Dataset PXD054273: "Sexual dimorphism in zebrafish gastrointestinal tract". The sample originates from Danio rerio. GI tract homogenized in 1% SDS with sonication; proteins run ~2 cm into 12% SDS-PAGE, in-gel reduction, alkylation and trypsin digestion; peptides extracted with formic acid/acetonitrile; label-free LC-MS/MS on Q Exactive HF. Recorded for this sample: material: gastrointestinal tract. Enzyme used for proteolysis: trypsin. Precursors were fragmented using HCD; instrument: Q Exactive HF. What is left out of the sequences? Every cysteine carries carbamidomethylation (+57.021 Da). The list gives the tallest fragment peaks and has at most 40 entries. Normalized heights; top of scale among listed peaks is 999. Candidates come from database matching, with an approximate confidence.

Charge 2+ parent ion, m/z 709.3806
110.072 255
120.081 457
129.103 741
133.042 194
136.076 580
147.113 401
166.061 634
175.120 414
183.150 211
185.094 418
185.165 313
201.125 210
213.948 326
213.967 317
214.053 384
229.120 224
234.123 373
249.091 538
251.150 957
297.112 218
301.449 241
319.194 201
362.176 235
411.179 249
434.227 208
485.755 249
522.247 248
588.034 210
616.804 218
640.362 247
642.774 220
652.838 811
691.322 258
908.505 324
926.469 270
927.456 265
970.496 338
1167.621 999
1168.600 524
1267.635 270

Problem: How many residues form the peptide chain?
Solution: Its length is 12 residues.

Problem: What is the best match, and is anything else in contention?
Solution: {"IHCVVYVIDATK": 0.99}

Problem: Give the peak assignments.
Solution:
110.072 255 immonium H
120.081 457 ?
129.103 741 y1-18
133.042 194 immonium C(cam)
136.076 580 immonium Y
147.113 401 y1
166.061 634 ?
175.120 414 ?
183.150 211 ?
185.094 418 ?
185.165 313 ?
201.125 210 ?
213.948 326 ?
213.967 317 ?
214.053 384 ?
229.120 224 ?
234.123 373 ?
249.091 538 ?
251.150 957 b2
297.112 218 ?
301.449 241 ?
319.194 201 y3
362.176 235 ?
411.179 249 b3
434.227 208 y4
485.755 249 ?
522.247 248 ?
588.034 210 ?
616.804 218 ?
640.362 247 ?
642.774 220 ?
652.838 811 y11^2
691.322 258 ?
908.505 324 y8
926.469 270 ?
927.456 265 ?
970.496 338 ?
1167.621 999 y10
1168.600 524 ?
1267.635 270 ?